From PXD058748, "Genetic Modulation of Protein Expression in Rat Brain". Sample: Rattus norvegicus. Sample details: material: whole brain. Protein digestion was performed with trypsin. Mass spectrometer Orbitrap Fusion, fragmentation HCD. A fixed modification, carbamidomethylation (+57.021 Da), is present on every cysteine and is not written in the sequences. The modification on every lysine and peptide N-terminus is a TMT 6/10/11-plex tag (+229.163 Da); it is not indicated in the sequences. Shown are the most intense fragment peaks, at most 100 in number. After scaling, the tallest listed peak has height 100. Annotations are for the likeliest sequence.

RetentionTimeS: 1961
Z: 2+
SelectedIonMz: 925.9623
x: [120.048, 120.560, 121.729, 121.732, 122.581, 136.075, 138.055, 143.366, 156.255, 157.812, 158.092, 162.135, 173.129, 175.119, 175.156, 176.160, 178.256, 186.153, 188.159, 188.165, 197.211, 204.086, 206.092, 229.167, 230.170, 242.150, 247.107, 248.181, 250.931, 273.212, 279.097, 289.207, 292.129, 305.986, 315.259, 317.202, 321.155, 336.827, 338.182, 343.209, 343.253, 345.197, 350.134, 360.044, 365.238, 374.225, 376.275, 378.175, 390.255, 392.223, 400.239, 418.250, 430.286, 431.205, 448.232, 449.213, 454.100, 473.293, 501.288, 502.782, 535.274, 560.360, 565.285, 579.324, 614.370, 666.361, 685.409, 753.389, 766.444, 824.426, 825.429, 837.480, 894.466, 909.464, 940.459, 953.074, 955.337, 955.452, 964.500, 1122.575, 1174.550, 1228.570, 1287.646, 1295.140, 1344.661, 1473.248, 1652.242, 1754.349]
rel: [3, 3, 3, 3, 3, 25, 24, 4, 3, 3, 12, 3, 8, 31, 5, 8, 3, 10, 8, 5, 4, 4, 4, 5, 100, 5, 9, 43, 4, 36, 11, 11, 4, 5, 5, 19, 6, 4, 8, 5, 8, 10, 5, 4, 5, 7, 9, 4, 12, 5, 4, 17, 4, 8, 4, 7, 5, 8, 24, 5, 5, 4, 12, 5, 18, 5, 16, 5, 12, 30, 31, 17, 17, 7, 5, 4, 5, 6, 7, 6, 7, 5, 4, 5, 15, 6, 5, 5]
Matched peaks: 136.075 Y immonium, 158.092 y1-NH3+, 175.119 y1+, 230.170 intact tag, 289.207 a1+, 317.202 b1+, 321.155 y2-NH3+, 338.182 y2+, 350.134 int(AYD), 390.255 a2+, 400.239 b2-H2O+, 418.250 b2+, 448.232 y3-H2O+, 449.213 y3-NH3+, 501.288 b3-CH4SO+, 565.285 b3+, 579.324 y4+, 614.370 b4-CH4SO+, 666.361 y5+, 685.409 b5-CH4SO+, 753.389 y6+, 824.426 y7+, 825.429 y7+ M+1, 894.466 b6-H2O+
Sequence: STM(+15.99)LAYDASSIQYR, 99%
Elemental formula: C77[13C]4H128N19[15N]O27S
Calculated mass: 1849.9083 Da
Mass error: +0.9 ppm
Explained intensity: 48%
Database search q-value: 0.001
Species: Rattus norvegicus
Residues the ladder does not order: L4-D7, I11-Q12